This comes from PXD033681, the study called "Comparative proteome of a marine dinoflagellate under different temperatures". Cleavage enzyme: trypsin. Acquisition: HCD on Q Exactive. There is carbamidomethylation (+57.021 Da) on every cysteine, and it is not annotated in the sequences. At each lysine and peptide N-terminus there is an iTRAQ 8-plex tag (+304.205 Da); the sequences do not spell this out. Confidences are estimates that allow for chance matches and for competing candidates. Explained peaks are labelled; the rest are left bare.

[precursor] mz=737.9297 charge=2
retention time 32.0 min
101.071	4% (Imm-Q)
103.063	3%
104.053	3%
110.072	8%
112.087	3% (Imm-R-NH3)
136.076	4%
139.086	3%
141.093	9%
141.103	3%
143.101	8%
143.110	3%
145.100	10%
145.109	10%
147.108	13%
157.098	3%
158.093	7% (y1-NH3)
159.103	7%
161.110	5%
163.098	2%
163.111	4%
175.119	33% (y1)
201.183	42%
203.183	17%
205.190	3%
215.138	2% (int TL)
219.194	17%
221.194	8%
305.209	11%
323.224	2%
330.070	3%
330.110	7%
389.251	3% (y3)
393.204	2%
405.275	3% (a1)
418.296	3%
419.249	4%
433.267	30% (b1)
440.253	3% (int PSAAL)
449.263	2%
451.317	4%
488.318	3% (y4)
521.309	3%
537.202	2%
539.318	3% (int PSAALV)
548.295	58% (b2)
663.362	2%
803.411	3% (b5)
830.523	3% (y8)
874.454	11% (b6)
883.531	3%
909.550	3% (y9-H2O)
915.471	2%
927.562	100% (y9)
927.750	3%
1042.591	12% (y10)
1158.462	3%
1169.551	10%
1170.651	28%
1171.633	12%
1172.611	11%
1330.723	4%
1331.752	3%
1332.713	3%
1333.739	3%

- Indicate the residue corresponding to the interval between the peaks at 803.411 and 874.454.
  The step is 71.043; alanine (A) has residue mass 71.037 and matches it.

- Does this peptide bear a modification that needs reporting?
  No modification to report.

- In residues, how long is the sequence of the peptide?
  A total of 11 residues.

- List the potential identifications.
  {"QDPSAALVTLR": "99%"}

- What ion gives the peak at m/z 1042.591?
  The ion at m/z 1042.591 is y10, corresponding to the last 10 residues (DPSAALVTLR), charge 1+.